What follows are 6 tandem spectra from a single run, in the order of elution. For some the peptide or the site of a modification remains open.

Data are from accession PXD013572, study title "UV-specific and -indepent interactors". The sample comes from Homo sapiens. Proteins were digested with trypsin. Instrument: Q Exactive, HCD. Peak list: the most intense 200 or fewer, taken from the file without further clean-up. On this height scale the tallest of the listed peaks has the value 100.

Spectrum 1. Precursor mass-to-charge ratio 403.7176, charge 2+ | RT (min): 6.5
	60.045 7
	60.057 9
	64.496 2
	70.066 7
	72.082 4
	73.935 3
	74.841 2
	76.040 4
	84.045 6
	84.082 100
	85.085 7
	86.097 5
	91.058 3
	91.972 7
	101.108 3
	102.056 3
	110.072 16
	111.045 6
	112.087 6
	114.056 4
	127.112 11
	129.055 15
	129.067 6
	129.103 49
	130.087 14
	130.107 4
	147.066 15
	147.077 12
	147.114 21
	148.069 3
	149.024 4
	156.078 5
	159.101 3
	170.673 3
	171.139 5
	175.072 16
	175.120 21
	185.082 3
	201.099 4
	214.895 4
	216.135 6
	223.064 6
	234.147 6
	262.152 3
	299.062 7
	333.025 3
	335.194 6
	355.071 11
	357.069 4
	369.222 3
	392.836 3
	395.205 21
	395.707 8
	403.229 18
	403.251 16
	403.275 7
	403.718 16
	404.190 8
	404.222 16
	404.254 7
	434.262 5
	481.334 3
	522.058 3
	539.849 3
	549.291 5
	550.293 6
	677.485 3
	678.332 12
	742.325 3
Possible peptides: {"KEDVTSK": "confident"}
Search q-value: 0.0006; Residues whose order the peaks leave open: none
Fragment ions: imm K-NH3 at 84.082, y1-H2O at 129.103, precursor-NH3 2+ at 395.205, y1 at 147.114, precursor 2+ at 403.718, precursor 2+ isotope at 404.222, y1-NH3 at 130.087, y6 at 678.332, precursor-NH3 2+ isotope at 395.707, imm S at 60.045, imm K-NH3 isotope at 85.085, y2 at 234.147, y3 at 335.194, imm E-H2O at 84.045, y2-H2O at 216.135, y5 at 549.291, y4 at 434.262, y1-H2O isotope at 130.107, imm V at 72.082, imm E at 102.056, a1 at 101.108

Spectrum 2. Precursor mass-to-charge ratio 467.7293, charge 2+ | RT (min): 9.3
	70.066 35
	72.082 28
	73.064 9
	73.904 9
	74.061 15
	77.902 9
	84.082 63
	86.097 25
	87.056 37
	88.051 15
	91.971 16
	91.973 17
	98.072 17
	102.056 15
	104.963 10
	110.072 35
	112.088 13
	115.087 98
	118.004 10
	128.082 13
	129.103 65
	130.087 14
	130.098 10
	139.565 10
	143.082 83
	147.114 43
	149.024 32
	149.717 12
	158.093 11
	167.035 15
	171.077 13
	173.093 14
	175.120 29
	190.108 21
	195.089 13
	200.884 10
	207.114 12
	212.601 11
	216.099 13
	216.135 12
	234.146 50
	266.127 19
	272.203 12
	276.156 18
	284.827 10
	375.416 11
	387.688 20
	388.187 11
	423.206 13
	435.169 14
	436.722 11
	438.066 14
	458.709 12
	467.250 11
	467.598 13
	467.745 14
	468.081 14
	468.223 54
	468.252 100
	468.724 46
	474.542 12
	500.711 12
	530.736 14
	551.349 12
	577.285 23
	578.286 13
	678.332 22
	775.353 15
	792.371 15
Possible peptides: {"AANTATEEK": "confident"}
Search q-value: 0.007; Residues whose order the peaks leave open: A5-E7
Fragment ions: a2 at 115.087, b2 at 143.082, y1-H2O at 129.103, imm K-NH3 at 84.082, y1 at 147.114, imm N at 87.056, y5 at 577.285, y6 at 678.332, y7-H2O 2+ at 387.688, y2 at 276.156, imm E at 102.056, y7 at 792.371, imm T at 74.061, y7-NH3 at 775.353, y1-NH3 at 130.087, y5 isotope at 578.286, y8-H2O 2+ at 423.206, NTAT internal at 388.187

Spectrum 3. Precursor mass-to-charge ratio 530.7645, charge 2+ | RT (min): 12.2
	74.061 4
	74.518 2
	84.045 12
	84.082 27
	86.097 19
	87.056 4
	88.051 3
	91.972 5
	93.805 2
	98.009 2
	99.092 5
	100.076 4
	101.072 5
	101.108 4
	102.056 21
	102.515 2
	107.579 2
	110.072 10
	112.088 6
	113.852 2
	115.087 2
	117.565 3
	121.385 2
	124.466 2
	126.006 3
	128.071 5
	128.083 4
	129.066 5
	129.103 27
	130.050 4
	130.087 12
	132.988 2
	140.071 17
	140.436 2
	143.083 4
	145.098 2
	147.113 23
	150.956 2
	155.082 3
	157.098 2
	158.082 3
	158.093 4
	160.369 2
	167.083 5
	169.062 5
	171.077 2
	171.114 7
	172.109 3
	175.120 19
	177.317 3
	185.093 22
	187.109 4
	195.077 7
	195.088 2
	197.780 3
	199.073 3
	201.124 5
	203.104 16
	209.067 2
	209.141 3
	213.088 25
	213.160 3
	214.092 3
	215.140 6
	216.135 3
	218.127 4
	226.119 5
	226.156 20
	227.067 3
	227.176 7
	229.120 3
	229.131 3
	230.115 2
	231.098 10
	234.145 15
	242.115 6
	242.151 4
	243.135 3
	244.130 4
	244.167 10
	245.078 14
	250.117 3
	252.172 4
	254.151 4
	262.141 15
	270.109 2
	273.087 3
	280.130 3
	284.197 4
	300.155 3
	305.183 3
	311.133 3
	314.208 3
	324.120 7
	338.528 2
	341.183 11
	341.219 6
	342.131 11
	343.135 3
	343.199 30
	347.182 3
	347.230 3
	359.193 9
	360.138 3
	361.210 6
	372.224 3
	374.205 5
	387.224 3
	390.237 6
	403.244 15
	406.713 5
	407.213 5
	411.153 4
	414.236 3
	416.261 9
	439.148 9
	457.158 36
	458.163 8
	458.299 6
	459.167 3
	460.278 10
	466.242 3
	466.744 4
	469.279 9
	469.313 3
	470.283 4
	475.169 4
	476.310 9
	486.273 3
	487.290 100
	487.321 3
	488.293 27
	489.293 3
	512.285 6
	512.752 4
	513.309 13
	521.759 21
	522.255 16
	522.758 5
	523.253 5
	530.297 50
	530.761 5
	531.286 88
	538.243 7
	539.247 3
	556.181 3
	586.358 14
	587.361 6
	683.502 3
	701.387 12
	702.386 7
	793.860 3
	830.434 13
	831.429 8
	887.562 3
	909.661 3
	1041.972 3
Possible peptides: {"ETEDVPKDK": "confident"}
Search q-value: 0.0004; Residues whose order the peaks leave open: none
Fragment ions: y4 at 487.290, b4-H2O at 457.158, imm K-NH3 at 84.082, y1-H2O at 129.103, y4 isotope at 488.293, b2-H2O at 213.088, y1 at 147.113, precursor-H2O 2+ at 521.759, a1 at 102.056, a2 at 203.104, y2 at 262.141, y5 at 586.358, y7 at 830.434, y1-NH3 at 130.087, y6 at 701.387, imm E-H2O at 84.045, PKD internal at 341.183, b3-H2O at 342.131, b2 at 231.098, y4-H2O at 469.279, b4-H2O isotope at 458.163, y6 isotope at 702.386, y3 at 390.237, y5 isotope at 587.361, precursor 2+ at 530.761, y7-H2O 2+ at 406.713, y7-H2O 2+ isotope at 407.213, y2-H2O at 244.130, imm K at 101.108, imm T at 74.061, y4-H2O isotope at 470.283, b4 at 475.169, b2-H2O isotope at 214.092, y3-H2O at 372.224, y4 2nd isotope at 489.293, b4-H2O 2nd isotope at 459.167, b3-H2O isotope at 343.135, b3 at 360.138, y8 2+ at 466.242

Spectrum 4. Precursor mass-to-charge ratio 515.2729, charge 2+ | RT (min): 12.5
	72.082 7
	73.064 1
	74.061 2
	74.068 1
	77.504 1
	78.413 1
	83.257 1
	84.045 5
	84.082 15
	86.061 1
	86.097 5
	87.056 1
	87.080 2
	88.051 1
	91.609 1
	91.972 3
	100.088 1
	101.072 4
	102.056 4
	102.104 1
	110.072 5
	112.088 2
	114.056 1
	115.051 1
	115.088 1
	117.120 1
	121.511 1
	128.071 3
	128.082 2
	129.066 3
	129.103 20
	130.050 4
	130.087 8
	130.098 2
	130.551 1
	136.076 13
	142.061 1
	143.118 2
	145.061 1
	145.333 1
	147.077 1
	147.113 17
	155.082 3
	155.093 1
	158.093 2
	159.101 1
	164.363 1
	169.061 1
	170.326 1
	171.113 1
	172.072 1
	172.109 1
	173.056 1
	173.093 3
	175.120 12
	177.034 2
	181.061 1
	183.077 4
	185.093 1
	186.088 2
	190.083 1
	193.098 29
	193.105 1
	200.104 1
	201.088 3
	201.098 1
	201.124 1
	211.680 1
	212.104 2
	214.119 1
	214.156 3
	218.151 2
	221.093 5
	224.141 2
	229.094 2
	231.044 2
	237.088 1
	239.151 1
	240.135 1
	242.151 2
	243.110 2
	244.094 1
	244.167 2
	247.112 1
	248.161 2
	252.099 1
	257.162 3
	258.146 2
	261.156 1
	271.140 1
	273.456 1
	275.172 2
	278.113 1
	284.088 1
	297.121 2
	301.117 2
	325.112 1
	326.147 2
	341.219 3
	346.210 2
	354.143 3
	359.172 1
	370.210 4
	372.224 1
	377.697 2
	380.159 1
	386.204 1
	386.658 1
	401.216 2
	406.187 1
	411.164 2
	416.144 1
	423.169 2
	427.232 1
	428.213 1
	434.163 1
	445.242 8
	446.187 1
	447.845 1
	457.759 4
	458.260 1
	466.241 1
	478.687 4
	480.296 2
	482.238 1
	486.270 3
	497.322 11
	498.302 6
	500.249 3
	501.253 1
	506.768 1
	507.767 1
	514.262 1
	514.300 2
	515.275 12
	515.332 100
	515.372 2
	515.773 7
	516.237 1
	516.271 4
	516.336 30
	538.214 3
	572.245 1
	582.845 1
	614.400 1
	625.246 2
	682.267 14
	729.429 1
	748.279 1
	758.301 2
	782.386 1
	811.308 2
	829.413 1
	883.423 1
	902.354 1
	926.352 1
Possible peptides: {"DGQDRPLTK": "probable"}
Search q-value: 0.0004; Residues whose order the peaks leave open: P6-L7
Fragment ions: y1-H2O at 129.103, y1 at 147.113, imm K-NH3 at 84.082, precursor 2+ at 515.275, y1-NH3 at 130.087, precursor 2+ isotope at 515.773, imm L/I at 86.097, imm Q-NH3 at 84.045, precursor 2+ 2nd isotope at 516.271, y8 2+ at 457.759, imm Q at 101.072, imm R-NH3 at 112.088, y2 at 248.161, imm T at 74.061, b6-H2O 2+ at 326.147, b3 at 301.117, b2 at 173.056, b7 at 782.386, b4 at 416.144, y8 2+ isotope at 458.260, a2 at 145.061, b8 at 883.423, b5 at 572.245, y6 at 729.429, b5-NH3 2+ at 278.113, b3-NH3 at 284.088, y5 at 614.400

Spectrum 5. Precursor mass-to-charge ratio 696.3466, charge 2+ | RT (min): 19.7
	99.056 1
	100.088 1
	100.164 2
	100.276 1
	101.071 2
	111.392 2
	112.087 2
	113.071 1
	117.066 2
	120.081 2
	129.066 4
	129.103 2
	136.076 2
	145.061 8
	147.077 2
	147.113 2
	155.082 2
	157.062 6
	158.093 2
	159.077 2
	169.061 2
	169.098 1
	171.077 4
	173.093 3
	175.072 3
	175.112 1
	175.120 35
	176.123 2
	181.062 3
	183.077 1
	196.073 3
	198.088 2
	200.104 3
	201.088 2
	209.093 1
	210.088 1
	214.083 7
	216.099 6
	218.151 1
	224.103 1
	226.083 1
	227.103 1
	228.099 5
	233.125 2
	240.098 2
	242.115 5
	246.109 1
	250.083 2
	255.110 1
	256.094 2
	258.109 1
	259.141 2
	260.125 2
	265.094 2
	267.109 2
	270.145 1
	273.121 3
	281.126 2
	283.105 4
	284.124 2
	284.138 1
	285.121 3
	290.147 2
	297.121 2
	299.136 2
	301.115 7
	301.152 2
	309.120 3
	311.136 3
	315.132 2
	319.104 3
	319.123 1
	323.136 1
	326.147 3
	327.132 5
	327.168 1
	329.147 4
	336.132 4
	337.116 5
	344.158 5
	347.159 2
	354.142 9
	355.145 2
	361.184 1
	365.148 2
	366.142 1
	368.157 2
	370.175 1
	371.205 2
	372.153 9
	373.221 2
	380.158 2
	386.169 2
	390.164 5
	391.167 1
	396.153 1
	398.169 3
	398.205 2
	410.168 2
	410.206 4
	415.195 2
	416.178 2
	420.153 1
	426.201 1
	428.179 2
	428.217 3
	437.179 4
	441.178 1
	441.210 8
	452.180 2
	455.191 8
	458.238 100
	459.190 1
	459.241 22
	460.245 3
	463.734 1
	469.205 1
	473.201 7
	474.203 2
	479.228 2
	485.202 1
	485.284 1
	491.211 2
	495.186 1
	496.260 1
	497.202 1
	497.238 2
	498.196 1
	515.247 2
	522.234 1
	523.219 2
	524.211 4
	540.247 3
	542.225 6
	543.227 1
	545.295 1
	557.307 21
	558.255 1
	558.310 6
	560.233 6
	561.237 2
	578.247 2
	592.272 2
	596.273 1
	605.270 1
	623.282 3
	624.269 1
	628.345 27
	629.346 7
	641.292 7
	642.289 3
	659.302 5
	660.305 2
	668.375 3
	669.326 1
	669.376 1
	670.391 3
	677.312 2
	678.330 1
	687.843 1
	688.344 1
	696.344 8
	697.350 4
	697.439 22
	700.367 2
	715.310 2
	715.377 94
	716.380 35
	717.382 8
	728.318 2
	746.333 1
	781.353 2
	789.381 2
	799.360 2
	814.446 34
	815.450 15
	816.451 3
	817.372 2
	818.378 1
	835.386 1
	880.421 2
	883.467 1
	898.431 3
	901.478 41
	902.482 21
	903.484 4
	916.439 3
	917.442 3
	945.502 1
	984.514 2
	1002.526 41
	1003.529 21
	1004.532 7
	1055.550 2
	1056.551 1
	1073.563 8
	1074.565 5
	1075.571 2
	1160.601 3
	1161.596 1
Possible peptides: {"GSSSATSVSAVPADR": "confident"}
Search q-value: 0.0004; Residues whose order the peaks leave open: G1-S2
Fragment ions: y4 at 458.238, y7 at 715.377, y9 at 901.478, y10 at 1002.526, y7 isotope at 716.380, y1 at 175.120, y8 at 814.446, y6 at 628.345, y4 isotope at 459.241, y10 isotope at 1003.529, y5 at 557.307, y9 isotope at 902.482, y8 isotope at 815.450, b5-H2O at 372.153, y4-NH3 at 441.210, b2 at 145.061, precursor 2+ at 696.344, y11 at 1073.563, y7 2nd isotope at 717.382, y6 isotope at 629.346, b6-H2O at 473.201, b3-H2O at 214.083, y10 2nd isotope at 1004.532, b4-H2O at 301.115, y5 isotope at 558.310, b7-H2O at 560.233, SS-H2O internal at 157.062, y3-NH3 at 344.158, y11 isotope at 1074.565, SAT-H2O internal at 242.115, SSA-H2O internal at 228.099, b5 at 390.164, b8-H2O at 659.302, y9 2nd isotope at 903.484, b11-H2O at 916.439, y12 at 1160.601, y4 2nd isotope at 460.245, b11-H2O isotope at 917.442, y8 2nd isotope at 816.451, AT internal at 173.093, y2-NH3 at 273.121, SS internal at 175.072, y11-H2O at 1055.550, SA internal at 159.077, b10-H2O at 817.372, y2 at 290.147, b7 at 578.247, b6 at 491.211, b6-H2O isotope at 474.203, y1 isotope at 176.123, a2 at 117.066, SS-CO internal at 147.077, y10-H2O at 984.514, SSAT internal at 347.159, b7-H2O isotope at 561.237, SAT internal at 260.125, b8-H2O isotope at 660.305, y11 2nd isotope at 1075.571, b8 at 677.312, PAD internal at 284.124, AT-H2O internal at 155.082, imm R-NH3 at 112.087, y1-NH3 at 158.093, y3 at 361.184, y12 isotope at 1161.596, b5 isotope at 391.167, b9-H2O at 746.333, b10 at 835.386, y11-H2O isotope at 1056.551, y9-H2O at 883.467, b10-H2O isotope at 818.378, SSA internal at 246.109, PA internal at 169.098, b4 at 319.123

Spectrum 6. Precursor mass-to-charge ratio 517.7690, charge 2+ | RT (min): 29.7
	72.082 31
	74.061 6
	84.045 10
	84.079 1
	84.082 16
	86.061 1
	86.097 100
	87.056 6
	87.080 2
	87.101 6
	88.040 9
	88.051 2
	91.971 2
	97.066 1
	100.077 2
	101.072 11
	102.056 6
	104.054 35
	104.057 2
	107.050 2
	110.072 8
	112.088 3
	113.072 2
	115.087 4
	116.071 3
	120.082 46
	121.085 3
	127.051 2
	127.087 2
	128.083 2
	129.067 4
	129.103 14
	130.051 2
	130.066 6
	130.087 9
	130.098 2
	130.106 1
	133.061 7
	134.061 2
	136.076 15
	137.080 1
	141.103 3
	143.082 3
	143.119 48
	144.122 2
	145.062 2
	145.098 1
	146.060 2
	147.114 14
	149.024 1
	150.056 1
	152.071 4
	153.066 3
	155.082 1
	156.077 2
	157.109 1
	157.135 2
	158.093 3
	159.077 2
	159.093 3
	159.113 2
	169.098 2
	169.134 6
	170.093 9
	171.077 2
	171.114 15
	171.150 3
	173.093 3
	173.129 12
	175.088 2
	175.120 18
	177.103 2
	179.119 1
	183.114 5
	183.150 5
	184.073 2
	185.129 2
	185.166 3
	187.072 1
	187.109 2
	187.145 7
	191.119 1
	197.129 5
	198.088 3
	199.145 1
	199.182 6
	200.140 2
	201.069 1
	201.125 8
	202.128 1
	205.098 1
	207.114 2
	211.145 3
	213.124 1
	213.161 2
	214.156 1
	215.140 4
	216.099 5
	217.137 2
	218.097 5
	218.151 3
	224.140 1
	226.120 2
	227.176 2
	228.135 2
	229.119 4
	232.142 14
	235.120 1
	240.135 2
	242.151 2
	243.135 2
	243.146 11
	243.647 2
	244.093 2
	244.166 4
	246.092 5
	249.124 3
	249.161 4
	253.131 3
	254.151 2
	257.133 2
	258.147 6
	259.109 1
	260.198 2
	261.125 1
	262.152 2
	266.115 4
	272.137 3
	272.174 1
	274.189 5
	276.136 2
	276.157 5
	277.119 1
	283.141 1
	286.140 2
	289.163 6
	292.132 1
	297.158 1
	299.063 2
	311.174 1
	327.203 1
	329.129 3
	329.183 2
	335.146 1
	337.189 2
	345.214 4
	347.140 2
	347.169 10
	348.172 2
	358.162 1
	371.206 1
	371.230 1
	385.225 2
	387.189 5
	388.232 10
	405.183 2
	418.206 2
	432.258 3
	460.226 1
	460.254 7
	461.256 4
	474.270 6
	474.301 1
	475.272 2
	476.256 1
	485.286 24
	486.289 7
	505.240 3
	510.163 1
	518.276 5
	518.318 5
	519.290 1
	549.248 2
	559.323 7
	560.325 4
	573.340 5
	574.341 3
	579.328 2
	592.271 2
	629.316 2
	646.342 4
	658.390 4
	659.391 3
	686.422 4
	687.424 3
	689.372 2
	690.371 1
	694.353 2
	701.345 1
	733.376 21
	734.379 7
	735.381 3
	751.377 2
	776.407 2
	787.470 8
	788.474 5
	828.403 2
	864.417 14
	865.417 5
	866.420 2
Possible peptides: no peptide assigned